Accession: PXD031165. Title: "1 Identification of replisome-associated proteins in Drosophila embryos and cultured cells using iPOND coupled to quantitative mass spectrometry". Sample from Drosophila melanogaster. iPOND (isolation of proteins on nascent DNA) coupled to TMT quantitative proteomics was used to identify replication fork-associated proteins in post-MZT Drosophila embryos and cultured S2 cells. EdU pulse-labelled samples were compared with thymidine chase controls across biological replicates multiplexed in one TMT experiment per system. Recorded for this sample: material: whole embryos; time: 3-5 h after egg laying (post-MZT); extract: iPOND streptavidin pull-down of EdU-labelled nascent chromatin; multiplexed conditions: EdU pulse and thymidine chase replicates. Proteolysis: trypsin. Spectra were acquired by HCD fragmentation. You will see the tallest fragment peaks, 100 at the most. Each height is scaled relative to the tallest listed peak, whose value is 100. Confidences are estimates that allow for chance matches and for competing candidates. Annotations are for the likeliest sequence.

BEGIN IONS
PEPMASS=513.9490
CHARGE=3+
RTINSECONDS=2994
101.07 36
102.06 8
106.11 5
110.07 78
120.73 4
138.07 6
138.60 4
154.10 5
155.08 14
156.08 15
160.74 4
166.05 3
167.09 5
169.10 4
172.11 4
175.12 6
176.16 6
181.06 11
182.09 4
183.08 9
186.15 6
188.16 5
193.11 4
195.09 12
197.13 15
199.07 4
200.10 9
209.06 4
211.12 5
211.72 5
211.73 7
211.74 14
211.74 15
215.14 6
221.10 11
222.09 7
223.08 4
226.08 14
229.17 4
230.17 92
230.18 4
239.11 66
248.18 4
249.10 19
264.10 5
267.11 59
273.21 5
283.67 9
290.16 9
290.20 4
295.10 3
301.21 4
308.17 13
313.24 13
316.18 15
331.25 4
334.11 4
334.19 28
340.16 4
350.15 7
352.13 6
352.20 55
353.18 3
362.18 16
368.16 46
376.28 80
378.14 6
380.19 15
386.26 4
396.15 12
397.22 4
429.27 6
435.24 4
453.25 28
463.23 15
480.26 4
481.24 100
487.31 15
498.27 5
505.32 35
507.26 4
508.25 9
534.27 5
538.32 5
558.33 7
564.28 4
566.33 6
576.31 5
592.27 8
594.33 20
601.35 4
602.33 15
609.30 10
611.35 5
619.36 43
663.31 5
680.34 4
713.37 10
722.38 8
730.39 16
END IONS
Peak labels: immonium Q = 101.07, immonium E = 102.06, immonium H = 110.07, b2-18 = 197.13, b2 = 215.14, whole tag = 230.17, b3-18 = 334.19, THE-18 internal = 350.15, b3 = 352.20, b6-17^2 = 353.18, HEI-18 internal = 362.18, THE internal = 368.16, y1 = 376.28, HEI internal = 380.19, a4 = 453.25, b4-18 = 463.23, b4 = 481.24, y2-18 = 487.31, y2 = 505.32, HEIQ internal = 508.25, a5 = 566.33, b5-18 = 576.31, b5 = 594.33, y3-18 = 601.35, y3-17 = 602.33, y3 = 619.36, b6 = 722.38, y4-17 = 730.39
Interpretation: ITHEIQAQNEK[+229.1629]
Match probability: 0.99
Alternatives: n/a
Mods: a TMT 6/10/11-plex tag on K11
Calculated mass: 1538.8256 Da
Bond coverage: 8 of 10
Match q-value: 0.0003
Species: Drosophila melanogaster